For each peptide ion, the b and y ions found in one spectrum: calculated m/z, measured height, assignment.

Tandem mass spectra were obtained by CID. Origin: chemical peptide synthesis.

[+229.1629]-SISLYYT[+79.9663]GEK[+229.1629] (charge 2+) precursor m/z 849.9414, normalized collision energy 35
317.202|70 [b1]
376.276|490 [y1]
430.286|140 [b2]
505.318|110 [y2]
517.318|130 [b3]
535.244|20 [y6(2+)]
562.340|1000 [y3]
591.786|20 [y7(2+)]
630.402|250 [b4]
635.302|20 [y8(2+)]
691.844|40 [y9(2+)]
743.354|100 [y4]
793.466|540 [b5]
906.417|80 [y5]
956.529|480 [b6]
1069.480|130 [y6]
1137.543|40 [b7]
1182.565|60 [y7]
1194.565|40 [b8]
1269.597|70 [y8]
1323.607|150 [b9]
1382.681|40 [y9]

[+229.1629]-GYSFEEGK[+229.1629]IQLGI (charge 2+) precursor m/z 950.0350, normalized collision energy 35
287.192|10 [b1]
450.255|50 [b2]
450.808|10 [y6(2+)]
537.287|50 [b3]
678.864|310 [b8(2+)]
684.355|50 [b4]
735.406|280 [b9(2+)]
799.435|1000 [b10(2+)]
806.943|10 [y12(2+)]
813.398|150 [b5]
855.977|600 [b11(2+)]
884.488|380 [b12(2+)]
900.608|30 [y6]
942.441|80 [b6]
957.629|80 [y7]
999.462|20 [b7]
1086.672|80 [y8]
1215.715|30 [y9]
1356.720|30 [b8]
1362.783|30 [y10]
1449.815|40 [y11]
1469.804|30 [b9]
1612.878|10 [y12]

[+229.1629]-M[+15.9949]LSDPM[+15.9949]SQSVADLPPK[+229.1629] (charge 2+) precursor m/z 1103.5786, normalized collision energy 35
376.276|300 [y1]
377.206|40 [b1]
473.328|160 [y2]
490.290|20 [b2]
570.381|1000 [y3]
577.322|20 [b3]
683.465|850 [y4]
692.349|580 [b4]
757.908|10 [y12(2+)]
789.401|10 [b5]
798.492|70 [y5]
869.529|110 [y6]
915.479|20 [y15(2+)]
936.437|20 [b6]
968.598|40 [y7]
1023.469|30 [b7]
1055.630|90 [y8]
1151.527|40 [b8]
1183.688|20 [y9]
1238.559|20 [b9]
1270.720|30 [y10]
1337.628|40 [b10]
1408.665|40 [b11]
1514.809|530 [y12]
1523.692|410 [b12]
1629.836|10 [y13]
1636.776|470 [b13]
1716.868|20 [y14]
1733.829|10 [b14]
1829.952|10 [y15]
1830.881|10 [b15]

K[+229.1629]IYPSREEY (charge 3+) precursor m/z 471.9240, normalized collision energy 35
182.081|40 [y1]
236.178|10 [b2(2+)]
317.710|220 [b3(2+)]
366.236|20 [b4(2+)]
390.680|1000 [y6(2+)]
409.752|10 [b5(2+)]
471.349|20 [b2]
552.324|10 [b7(2+)]
616.845|90 [b8(2+)]
634.413|340 [b3]
683.299|50 [y5]
780.352|420 [y6]
943.416|10 [y7]

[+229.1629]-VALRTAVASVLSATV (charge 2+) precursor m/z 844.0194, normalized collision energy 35
329.239|49 [b1]
377.203|12 [y4]
400.276|49 [b2]
470.811|37 [b7(2+)]
490.287|37 [y5]
506.329|25 [b8(2+)]
513.360|74 [b3]
549.845|148 [b9(2+)]
589.356|37 [y6]
599.379|296 [b10(2+)]
644.385|37 [y13(2+)]
655.922|827 [b11(2+)]
669.461|49 [b4]
676.388|37 [y7]
679.904|62 [y14(2+)]
699.438|815 [b12(2+)]
734.956|617 [b13(2+)]
747.425|86 [y8]
770.509|123 [b5]
785.480|1000 [b14(2+)]
917.530|12 [y10]
940.614|111 [b7]
1011.651|123 [b8]
1098.683|86 [b9]
1174.679|25 [y12]
1197.752|185 [b10]
1287.763|25 [y13]
1310.836|148 [b11]
1358.800|74 [y14]
1397.868|49 [b12]
1468.905|49 [b13]

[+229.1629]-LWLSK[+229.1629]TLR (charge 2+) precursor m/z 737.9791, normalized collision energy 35
343.254|476 [b1]
529.334|428 [b2]
543.857|95 [b5(2+)]
566.856|95 [y7(2+)]
594.381|286 [b6(2+)]
642.418|286 [b3]
650.923|571 [b7(2+)]
729.450|1000 [b4]
746.509|95 [y4]
833.541|428 [y5]
946.625|476 [y6]
1086.708|48 [b5]
1132.704|952 [y7]
1187.755|95 [b6]
1300.839|333 [b7]